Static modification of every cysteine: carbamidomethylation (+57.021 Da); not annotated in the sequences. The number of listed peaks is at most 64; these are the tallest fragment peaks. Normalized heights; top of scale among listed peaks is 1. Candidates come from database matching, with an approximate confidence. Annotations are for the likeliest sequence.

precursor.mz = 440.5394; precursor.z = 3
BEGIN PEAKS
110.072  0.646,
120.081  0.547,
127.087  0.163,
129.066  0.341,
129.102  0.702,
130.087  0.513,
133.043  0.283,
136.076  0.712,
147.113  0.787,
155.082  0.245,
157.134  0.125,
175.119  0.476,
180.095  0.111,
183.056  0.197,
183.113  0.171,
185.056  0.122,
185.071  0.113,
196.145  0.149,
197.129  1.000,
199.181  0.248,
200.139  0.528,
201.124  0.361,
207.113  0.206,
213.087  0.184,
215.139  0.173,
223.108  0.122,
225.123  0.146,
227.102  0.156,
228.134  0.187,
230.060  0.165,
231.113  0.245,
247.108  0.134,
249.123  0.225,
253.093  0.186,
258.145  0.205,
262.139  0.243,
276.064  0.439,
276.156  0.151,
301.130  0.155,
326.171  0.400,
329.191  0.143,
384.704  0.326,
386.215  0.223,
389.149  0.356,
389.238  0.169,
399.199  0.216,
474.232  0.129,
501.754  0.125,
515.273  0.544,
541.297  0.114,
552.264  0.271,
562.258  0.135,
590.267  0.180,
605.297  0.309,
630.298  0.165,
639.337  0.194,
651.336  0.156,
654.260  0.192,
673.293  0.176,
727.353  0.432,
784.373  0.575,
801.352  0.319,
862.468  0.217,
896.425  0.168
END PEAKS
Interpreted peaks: y1 +K = 147.113 | y2 +D = 262.139 | y3 +H = 399.199 | y4 +Y = 562.258 | b2 +CD = 276.064 | b3 +I = 389.149 | b5 +LQ = 630.298 | y1-18 = 129.102 | y1-17 = 130.087 | y5-17 = 673.293 | y6-17 = 801.352 | a1 = 133.043 | imm(H) = 110.072 | imm(Y) = 136.076
Matches:
1) CDILQQYHDK (99%)
Modifications: only the fixed ones
Monoisotopic mass: 1318.5976 Da
Matched intensity: 31%
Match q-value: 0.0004
Precursor neutral mass: 1318.596 Da
Order taken from the database: C1-D2, L4-Q5

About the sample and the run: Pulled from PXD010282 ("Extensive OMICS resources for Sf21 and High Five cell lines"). The study covers Spodoptera frugiperda and Trichoplusia ni. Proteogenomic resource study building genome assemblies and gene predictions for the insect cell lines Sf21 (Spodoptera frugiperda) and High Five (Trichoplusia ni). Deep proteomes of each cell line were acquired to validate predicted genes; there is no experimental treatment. Enzymatic digestion was performed using trypsin. Multiply charged fragments may be listed at their singly charged m/z, since the data were charge-deconvoluted.